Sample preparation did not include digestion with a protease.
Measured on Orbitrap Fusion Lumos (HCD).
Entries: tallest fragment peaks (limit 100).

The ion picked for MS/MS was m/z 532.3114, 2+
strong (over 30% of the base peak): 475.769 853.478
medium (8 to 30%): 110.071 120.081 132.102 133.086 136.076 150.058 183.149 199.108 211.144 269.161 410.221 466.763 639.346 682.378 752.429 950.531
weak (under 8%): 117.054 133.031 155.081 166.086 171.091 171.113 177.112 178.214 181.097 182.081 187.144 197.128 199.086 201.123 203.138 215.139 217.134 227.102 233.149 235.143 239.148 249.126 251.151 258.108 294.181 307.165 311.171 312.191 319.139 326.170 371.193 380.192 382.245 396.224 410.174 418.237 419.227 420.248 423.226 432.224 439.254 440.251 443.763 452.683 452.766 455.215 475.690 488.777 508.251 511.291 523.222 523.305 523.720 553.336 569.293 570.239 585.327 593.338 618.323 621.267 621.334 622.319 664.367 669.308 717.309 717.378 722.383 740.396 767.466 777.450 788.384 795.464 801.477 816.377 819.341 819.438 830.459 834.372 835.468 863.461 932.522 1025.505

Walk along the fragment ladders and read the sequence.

A precursor at m/z 532.3114 with charge 2+ means a neutral mass of 1062.608 Da.

From the C-terminus, the y series, with water plus one proton (19.018) as its origin:
y1 132.102: +113.084 = L/I
y2 269.161: +137.059 = H
y3 382.245: +113.084 = L/I
y4 511.291: +129.046 = E
y5 639.346: +128.055 = Q
y6 752.429: +113.083 = L/I
y7 853.478: +101.049 = T
y8 950.531: +97.053 = P
Beyond the last y ion, up to the whole peptide (MH+): 113.08 = L/I

b-ion ladder, read starting at the N-terminus, from a single proton (1.007):
b2 211.144: +210.137 = a gap that may be L/I + P (this step gives no order)
b3 312.191: +101.047 = T
b5 553.336: +241.145 = a gap that may be L/I + Q (this step gives no order)
b6 682.378: +129.042 = E
b7 795.464: +113.086 = L/I
b8 932.522: +137.058 = H
Spacing between the final b ion and MH+ minus water: 113.08 = L/I

The peptide LPTLQELHL is the match, with a theoretical mass of 1062.607 Da. Telling L from I takes more than these masses.

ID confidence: 0.99
Interpreted peaks: {"imm H": 110.071, "y1": 132.102, "PT-CO internal": 171.113, "PT-H2O internal": 181.097, "a2": 183.149, "TL-CO internal": 187.144, "TL-H2O internal": 197.128, "PT internal": 199.108, "b2": 211.144, "TL internal": 215.139, "y2-H2O": 251.151, "QE internal": 258.108, "y2": 269.161, "b3-H2O": 294.181, "y5-H2O++": 311.171, "b3": 312.191, "LQE internal": 371.193, "ELH internal": 380.192, "y3": 382.245, "y7-H2O++": 418.237, "PTLQ internal": 440.251, "b8++": 466.763, "y8++": 475.769, "QELH internal": 508.251, "y4": 511.291, "prec-H2O++": 523.305, "b5": 553.336, "PTLQE internal": 569.293, "y5-H2O": 621.334, "y5-NH3": 622.319, "y5": 639.346, "b6-H2O": 664.367, "b6": 682.378, "y6": 752.429, "a7": 767.466, "b7-H2O": 777.450, "b7": 795.464, "y7-H2O": 835.468, "y7": 853.478, "b8": 932.522, "y8": 950.531}